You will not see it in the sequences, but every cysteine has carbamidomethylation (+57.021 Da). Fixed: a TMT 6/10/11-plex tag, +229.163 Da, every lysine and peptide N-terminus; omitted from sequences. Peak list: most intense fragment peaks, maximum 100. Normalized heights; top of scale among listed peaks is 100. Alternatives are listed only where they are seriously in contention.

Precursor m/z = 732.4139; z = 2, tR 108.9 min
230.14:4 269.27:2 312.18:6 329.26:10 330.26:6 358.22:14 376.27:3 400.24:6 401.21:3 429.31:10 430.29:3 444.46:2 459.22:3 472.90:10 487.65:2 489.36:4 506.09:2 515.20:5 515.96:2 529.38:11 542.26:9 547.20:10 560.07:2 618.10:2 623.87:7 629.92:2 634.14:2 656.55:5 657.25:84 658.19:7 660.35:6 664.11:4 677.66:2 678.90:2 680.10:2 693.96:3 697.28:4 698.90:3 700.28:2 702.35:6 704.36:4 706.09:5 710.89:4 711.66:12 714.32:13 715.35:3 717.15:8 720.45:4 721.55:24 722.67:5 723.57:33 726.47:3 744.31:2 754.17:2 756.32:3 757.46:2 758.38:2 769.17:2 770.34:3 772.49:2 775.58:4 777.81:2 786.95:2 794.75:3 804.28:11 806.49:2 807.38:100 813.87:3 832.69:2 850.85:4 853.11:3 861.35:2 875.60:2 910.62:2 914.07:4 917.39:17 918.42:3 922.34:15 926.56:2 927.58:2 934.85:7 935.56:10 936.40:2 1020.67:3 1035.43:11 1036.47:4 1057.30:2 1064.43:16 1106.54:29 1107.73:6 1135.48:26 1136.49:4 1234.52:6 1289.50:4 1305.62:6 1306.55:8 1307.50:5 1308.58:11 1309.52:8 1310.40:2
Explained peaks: 358.22 = b1 | 400.24 = y4 | 429.31 = b2 | 430.29 = b2 isotope | 542.26 = b3 | 547.20 = y5 | 657.25 = b4 | 658.19 = b4 isotope | 660.35 = y6 | 723.57 = precursor-H2O++ | 804.28 = b5 | 807.38 = y7 | 917.39 = b6 | 918.42 = b6 isotope | 922.34 = y8 | 1035.43 = y9 | 1064.43 = b7 | 1106.54 = y10 | 1107.73 = y10 isotope | 1135.48 = b8 | 1136.49 = b8 isotope
Assignment: QALDFIFAPGR, 99%
Mods: only the fixed ones | Chemical formula: C66[13C]4H107N16[15N]O17 | Error: -0.2 ppm | Intensity explained: 55% | Bond coverage: 8 of 10 | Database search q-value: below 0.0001 | Source protein: Aspartate beta-hydroxylase domain-containing protein 2 (Asphd2, Q80VP9) | Species: Mus musculus | Measured neutral mass: 1462.813 Da

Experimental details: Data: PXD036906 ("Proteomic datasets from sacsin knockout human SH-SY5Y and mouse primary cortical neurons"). Taxonomy: Mus musculus. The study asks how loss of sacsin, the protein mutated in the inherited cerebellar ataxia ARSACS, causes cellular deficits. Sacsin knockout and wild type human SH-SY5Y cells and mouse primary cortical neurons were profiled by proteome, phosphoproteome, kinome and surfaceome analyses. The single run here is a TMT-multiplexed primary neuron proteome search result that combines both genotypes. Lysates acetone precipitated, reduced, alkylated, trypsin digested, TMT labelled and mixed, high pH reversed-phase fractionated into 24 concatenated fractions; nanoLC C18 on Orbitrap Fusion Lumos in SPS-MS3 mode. The peptides result from digestion with trypsin. Fragmentation by CID. Fragments were measured at unit resolution, so match them within 0.5 m/z.